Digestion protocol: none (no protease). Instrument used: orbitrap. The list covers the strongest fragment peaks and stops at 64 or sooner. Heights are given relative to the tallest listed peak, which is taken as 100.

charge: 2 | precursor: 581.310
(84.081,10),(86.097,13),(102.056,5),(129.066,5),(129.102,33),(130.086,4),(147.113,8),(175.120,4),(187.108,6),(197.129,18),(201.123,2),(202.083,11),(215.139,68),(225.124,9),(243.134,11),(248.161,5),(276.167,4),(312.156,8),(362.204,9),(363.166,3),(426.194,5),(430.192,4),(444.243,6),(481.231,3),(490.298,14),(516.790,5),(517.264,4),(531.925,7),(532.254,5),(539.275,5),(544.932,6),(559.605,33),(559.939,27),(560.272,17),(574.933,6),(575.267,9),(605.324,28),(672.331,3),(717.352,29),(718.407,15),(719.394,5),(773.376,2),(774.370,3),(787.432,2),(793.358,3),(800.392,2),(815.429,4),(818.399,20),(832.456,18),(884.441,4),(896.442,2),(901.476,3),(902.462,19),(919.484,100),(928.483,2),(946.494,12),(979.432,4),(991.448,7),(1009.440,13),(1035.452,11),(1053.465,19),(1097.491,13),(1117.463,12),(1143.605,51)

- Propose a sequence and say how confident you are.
  EISNIDKNTK
Chance of being right: 99%

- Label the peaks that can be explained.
  84.081	imm K-NH3
86.097	imm L/I
102.056	a1
129.102	y1-H2O
130.086	y1-NH3
147.113	y1
201.123	internal IS
202.083	internal SN
215.139	a2
225.124	b2-H2O
243.134	b2
248.161	y2
312.156	b3-H2O
362.204	y3
426.194	b4-H2O
430.192	internal SNID
490.298	y4
516.790	y9²⁺
539.275	b5-H2O
605.324	y5
672.331	b6
718.407	y6
815.429	y7-NH3
832.456	y7
896.442	b8-H2O
901.476	y8-H2O
902.462	y8-NH3
919.484	y8

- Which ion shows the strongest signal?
  m/z 919.484 represents y8, namely the last 8 residues (SNIDKNTK), charge 1+.